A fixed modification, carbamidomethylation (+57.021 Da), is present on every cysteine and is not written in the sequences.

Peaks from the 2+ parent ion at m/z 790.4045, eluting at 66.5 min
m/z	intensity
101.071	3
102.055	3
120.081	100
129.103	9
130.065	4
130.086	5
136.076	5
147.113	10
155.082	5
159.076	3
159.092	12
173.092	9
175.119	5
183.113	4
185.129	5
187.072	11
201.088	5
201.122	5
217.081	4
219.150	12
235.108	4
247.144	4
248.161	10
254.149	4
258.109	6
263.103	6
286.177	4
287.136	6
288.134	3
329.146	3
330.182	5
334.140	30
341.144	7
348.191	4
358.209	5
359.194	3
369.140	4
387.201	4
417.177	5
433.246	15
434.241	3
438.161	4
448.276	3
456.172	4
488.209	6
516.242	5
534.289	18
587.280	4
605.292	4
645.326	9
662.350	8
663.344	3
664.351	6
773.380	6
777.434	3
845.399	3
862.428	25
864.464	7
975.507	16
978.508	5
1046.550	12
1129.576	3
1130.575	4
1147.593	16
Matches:
#1 ADFVTALAEQTGQTK | 99%
Modifications: none | Molecular formula: C68H110N18O25 | Monoisotopic mass: 1578.7890 Da | Precursor mass error: +3.5 ppm | Backbone bonds with an ion: 11 of 14 | Observed mass: 1578.794 Da | Stretches of unproven order: A1-D2, A8-E9, G12-Q13
Fragment matches:
147.113 → y1
248.161 → y2
433.246 → y4
534.289 → y5
662.350 → y6
862.428 → y8
975.507 → y9
1046.550 → y10
1147.593 → y11
187.072 → b2
334.140 → b3
605.292 → b6
129.103 → y1-H2O
130.086 → y1-NH3
358.209 → y3-H2O
359.194 → y3-NH3
645.326 → y6-NH3
773.380 → y7-H2O
845.399 → y8-NH3
1130.575 → y11-NH3
516.242 → b5-H2O
587.280 → b6-H2O
159.076 → a2
155.082 → internal TA-H2O
173.092 → internal TA
183.113 → internal VT-H2O
185.129 → internal AL
201.088 → internal AE
201.122 → internal VT
219.150 → internal FV-CO
235.108 → internal DF-CO
247.144 → internal FV
258.109 → internal EQ
263.103 → internal DF
286.177 → internal TAL
287.136 → internal QTG
329.146 → internal AEQ
330.182 → internal FVT-H2O
348.191 → internal FVT
101.071 → Q immonium
102.055 → E immonium
120.081 → F immonium

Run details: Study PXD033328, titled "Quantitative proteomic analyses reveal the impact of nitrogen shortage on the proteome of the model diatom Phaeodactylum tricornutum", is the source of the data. The sample derives from Phaeodactylum tricornutum. Sample details: strain: Pt1 CCMP2561; material: cells; time: 7 days. Digestion was done with trypsin. Data were collected with HCD fragmentation on Q Exactive HF.